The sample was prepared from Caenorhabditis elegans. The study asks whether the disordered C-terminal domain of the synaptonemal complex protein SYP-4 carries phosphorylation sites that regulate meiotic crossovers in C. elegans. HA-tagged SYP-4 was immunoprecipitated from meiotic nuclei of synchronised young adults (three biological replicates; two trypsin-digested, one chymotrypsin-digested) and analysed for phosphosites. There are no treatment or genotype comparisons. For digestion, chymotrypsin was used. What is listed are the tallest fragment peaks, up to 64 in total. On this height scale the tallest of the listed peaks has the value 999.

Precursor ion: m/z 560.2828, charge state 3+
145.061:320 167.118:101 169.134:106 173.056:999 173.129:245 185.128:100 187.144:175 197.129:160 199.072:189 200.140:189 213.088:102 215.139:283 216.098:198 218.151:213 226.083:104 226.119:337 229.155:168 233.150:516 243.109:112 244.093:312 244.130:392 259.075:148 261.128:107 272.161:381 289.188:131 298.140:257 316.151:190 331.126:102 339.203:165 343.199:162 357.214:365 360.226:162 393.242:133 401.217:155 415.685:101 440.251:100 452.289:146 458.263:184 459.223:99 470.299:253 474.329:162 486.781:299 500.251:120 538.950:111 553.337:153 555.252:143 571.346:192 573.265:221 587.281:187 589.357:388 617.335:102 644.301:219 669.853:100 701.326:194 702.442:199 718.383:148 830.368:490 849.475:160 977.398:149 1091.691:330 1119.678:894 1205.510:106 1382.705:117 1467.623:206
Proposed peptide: DGASKNAGEM(+15.99)IDKLTL (almost certain)
Modifications: oxidation on M10
Elemental formula: C69H119N19O27S
Explained intensity: 54%
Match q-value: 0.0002
Neutral mass: 1677.827 Da
Cleavage: one end was not made by the enzyme
Peak assignments: a2 145.061, b2 173.056, y2-H2O 215.139, a3 216.098, b3-H2O 226.083, y4-NH3++ 229.155, y2 233.150, internal NAG 243.109, b3 244.093, internal DK 244.130, internal M(+15.99)I 261.128, b4 331.126, internal IDK 357.214, internal ASKN 401.217, b9++ 415.685, internal DKLT 458.263, b5 459.223, internal IDKL 470.299, y4 474.329, precursor-CH4SO+++ 538.950, b6-H2O 555.252, y5-H2O 571.346, b6 573.265, y5 589.357, b7 644.301, b8 701.326, y6 702.442, y13++ 718.383, b9 830.368, y7 849.475, b10 977.398, b12 1205.510